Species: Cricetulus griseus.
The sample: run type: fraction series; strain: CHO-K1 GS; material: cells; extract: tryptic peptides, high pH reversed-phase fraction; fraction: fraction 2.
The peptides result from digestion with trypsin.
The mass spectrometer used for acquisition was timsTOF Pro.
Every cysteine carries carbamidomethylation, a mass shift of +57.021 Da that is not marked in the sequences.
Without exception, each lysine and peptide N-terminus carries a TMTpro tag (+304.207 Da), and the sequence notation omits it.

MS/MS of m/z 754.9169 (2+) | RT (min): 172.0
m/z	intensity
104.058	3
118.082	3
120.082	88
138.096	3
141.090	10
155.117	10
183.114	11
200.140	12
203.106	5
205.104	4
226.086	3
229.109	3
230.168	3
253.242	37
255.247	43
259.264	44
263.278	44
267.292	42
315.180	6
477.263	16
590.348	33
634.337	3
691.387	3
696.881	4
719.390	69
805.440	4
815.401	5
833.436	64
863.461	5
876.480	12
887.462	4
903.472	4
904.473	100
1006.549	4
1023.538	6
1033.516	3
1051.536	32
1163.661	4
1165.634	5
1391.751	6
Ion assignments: b2 477.26, b3 590.35, b4 719.39, b5 833.44, b6 904.47, b7 1051.54, b10 1391.75, a5 805.44, a6 876.48, a7 1023.54, F immonium 120.08
Putative peptide: GDLENAFLNLV (prob. 0.99)
Modifications: only the fixed ones | Precursor error: -1.0 ppm | Intensity explained: 57% | Protein match: Annexin (Anxa2, A0A8C2QG32) | Residues whose order the peaks leave open: G1-D2, L8-L10